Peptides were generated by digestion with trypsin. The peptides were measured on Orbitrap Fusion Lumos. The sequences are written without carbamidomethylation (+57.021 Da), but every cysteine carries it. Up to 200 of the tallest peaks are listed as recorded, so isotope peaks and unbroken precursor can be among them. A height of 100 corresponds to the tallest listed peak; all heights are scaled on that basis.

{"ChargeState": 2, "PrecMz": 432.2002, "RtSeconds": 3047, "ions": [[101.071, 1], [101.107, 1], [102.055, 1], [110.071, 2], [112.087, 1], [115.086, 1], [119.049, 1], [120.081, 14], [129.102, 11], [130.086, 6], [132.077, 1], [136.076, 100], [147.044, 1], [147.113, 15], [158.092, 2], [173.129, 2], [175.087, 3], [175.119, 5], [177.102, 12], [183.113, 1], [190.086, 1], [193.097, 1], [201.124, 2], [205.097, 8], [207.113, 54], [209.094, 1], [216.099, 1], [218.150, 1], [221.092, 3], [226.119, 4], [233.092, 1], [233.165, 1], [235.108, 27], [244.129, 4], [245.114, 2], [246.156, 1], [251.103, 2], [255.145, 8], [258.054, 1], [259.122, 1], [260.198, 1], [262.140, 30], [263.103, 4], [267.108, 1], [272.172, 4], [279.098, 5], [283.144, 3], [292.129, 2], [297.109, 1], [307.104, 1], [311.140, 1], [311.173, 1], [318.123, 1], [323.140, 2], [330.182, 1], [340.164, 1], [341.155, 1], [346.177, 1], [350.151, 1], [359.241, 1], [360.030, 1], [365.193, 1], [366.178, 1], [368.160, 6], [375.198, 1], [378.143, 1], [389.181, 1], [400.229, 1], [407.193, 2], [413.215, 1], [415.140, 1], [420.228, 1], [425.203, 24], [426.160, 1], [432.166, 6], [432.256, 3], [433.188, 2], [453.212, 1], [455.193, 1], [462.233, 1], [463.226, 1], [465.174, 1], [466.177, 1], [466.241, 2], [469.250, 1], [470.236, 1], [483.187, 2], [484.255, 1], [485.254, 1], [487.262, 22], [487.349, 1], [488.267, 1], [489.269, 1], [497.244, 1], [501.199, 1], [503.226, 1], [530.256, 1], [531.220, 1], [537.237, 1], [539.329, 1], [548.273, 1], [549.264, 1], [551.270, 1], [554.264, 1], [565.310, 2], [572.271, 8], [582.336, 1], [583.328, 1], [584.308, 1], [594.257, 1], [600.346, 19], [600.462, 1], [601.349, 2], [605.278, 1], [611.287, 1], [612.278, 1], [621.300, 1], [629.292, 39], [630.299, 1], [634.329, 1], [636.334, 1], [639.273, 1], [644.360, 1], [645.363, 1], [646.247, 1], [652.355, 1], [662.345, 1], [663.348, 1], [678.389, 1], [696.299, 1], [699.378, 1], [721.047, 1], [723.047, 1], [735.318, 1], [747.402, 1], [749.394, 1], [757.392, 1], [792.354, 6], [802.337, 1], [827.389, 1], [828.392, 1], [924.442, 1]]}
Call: AYGFYDK
P(correct): 99%
PTMs: none | Chemical formula: C42H54N8O12 | Share of listed intensity explained: 73% | Backbone bonds with an ion: 6 of 6 | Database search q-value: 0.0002 | Protein match: Uncharacterized protein (g.22117, A0A1B6EJT4) | Measured neutral mass: 862.386 Da
Peak labels: 147.11 y1+, 262.14 y2+, 425.20 y3+, 572.27 y4+, 629.29 y5+, 792.35 y6+, 235.11 b2+, 292.13 b3+, 129.10 y1-H2O+, 130.09 y1-NH3+, 244.13 y2-H2O+, 245.11 y2-NH3+, 407.19 y3-H2O+, 554.26 y4-H2O+, 611.29 y5-H2O+, 207.11 a2+, 177.10 GF-CO internal, 193.10 YG-CO internal, 205.10 GF internal, 221.09 YG internal, 251.10 YD-CO internal, 279.10 YD internal, 283.14 FY-CO internal, 311.14 FY internal, 368.16 YGF internal, 483.19 GFYD internal, 531.22 YGFY internal, 101.11 imm K, 120.08 imm F, 136.08 imm Y, 630.30 y5+ iso1